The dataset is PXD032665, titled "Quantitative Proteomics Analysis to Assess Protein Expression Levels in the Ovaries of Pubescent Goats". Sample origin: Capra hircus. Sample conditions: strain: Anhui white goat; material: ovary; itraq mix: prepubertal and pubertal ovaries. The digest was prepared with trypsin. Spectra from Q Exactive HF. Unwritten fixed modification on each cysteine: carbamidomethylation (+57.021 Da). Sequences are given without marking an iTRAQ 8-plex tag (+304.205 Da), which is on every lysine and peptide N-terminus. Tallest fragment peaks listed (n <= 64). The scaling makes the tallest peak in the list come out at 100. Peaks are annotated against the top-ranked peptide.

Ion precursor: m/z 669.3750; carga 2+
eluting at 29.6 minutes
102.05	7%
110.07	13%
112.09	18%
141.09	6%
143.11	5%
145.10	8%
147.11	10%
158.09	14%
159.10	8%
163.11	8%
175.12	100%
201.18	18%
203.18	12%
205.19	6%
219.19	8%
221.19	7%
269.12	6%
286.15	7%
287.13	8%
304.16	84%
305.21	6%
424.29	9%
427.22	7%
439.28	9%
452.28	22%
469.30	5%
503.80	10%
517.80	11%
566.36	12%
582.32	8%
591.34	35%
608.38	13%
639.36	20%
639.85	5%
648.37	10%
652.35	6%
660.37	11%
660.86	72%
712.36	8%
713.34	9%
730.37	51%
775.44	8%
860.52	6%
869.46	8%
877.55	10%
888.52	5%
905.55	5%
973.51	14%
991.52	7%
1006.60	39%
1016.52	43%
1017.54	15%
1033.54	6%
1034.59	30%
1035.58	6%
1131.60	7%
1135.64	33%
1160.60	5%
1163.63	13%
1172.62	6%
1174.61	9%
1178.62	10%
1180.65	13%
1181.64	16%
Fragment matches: 175.12 y1; 304.16 y2; 730.37 y6; 452.28 b1; 608.38 b2; 905.55 b5; 1034.59 b6; 517.80 b6(2+); 1163.63 b7; 582.32 b7(2+); 158.09 y1-NH3; 286.15 y2-H2O; 287.13 y2-NH3; 712.36 y6-H2O; 713.34 y6-NH3; 869.46 y7-NH3; 775.44 b4-NH3; 888.52 b5-NH3; 424.29 a1; 1006.60 a6; 1135.64 a7; 660.37 p-H2O(2+); 660.86 p-NH3(2+); 427.22 internal PSLE; 102.05 imm(E); 112.09 imm(R-NH3); 305.21 whole tag
Candidates, best first:
1. FRPSLEER, probability 0.95
Modifications: only the fixed ones | Monoisotopic mass: 1336.7406 Da | Mass error: -3.9 ppm | Share of listed intensity explained: 60% | Backbone bonds with an ion: 5 of 7 | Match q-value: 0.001 | Precursor neutral mass: 1336.735 Da | Order not shown by the fragments: P3-L5